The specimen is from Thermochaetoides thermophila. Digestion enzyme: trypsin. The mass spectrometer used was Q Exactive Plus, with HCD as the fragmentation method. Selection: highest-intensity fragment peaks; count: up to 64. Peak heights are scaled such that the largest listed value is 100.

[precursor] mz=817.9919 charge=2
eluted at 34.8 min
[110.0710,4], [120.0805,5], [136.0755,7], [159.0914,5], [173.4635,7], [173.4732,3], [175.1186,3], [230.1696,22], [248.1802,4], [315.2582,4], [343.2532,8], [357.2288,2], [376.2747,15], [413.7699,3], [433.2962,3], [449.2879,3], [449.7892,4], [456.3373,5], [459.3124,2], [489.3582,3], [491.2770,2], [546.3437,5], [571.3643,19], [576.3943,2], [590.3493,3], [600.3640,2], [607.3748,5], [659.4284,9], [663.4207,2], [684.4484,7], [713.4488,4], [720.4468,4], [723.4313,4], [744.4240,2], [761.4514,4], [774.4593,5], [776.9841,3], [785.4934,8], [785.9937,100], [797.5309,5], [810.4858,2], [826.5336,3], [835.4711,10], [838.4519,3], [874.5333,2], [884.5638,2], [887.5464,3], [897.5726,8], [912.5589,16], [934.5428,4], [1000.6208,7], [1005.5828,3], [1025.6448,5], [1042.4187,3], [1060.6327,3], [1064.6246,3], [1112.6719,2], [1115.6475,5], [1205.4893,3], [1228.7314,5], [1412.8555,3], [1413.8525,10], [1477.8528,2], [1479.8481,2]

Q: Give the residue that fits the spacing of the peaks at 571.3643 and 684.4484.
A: Here the gap is 113.0841, a match for leucine or isoleucine (L/I) with its residue mass of 113.0841.

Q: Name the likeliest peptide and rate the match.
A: (+229.16)-LLDLLDISM(+15.99)K(+229.16), 99%

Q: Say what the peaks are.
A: 376.2747 is y1; 723.4313 is y4; 838.4519 is y5; 1064.6246 is y7; 343.2532 is b1; 456.3373 is b2; 571.3643 is b3; 684.4484 is b4; 797.5309 is b5; 912.5589 is b6; 1025.6448 is b7; 1112.6719 is b8; 459.3124 is y2-CH4SO; 546.3437 is y3-CH4SO; 659.4284 is y4-CH4SO; 774.4593 is y5-CH4SO; 1000.6208 is y7-CH4SO; 1115.6475 is y8-CH4SO; 1228.7314 is y9-CH4SO; 315.2582 is a1; 884.5638 is a6; 785.9937 is precursor-CH4SO^2+; 230.1696 is cleaved tag

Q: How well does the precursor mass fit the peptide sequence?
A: Compared with the calculated m/z (817.9938), the error amounts to -2.3 ppm.